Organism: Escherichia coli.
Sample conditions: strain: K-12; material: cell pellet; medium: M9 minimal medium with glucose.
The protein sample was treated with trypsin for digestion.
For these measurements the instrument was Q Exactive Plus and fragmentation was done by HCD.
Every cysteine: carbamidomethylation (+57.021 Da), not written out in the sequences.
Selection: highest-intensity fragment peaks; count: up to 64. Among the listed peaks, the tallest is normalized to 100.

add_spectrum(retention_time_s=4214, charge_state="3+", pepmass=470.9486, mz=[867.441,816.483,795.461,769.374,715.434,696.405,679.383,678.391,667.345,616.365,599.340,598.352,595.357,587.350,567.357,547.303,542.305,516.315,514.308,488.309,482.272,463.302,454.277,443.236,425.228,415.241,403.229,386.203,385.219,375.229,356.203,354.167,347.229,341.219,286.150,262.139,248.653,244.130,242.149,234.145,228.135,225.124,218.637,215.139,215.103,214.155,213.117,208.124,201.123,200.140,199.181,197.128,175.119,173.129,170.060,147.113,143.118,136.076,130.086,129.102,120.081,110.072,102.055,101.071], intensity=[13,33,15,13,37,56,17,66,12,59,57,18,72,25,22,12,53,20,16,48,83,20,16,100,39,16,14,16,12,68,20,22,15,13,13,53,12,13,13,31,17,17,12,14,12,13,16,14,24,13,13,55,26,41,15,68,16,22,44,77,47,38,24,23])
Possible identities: {"ERPVLTVQLLDK": "99%"}
Elemental formula: C63H111N17O19; Theoretical neutral mass: 1409.8242 Da; Precursor mass error: -0.2 ppm; Explained intensity: 56%; Bond coverage: 8 of 11; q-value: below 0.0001; Source protein: HTH-type transcriptional regulator YhaJ (yhaJ, P67661); Residues: 208-219; Measured neutral mass: 1409.824 Da; Residues whose order the peaks leave open: E1-R2, P3-V4
Matched peaks:
mz,ion
101.071,imm. Q
102.055,a1
129.102,y1-H2O
130.086,y1-NH3
147.113,y1
173.129,internal TV-CO
197.128,internal PV
200.140,internal VQ-CO
201.123,internal TV
214.155,internal QL-CO
215.139,internal LT
228.135,internal VQ
242.149,internal QL
244.130,y2-H2O
262.139,y2
286.150,b2
341.219,internal VQL
454.277,a4
482.272,b4
488.309,y4
595.357,b5
598.352,y5-H2O
599.340,y5-NH3
616.365,y5
678.391,b6-H2O
679.383,b6-NH3
696.405,b6
715.434,y6
816.483,y7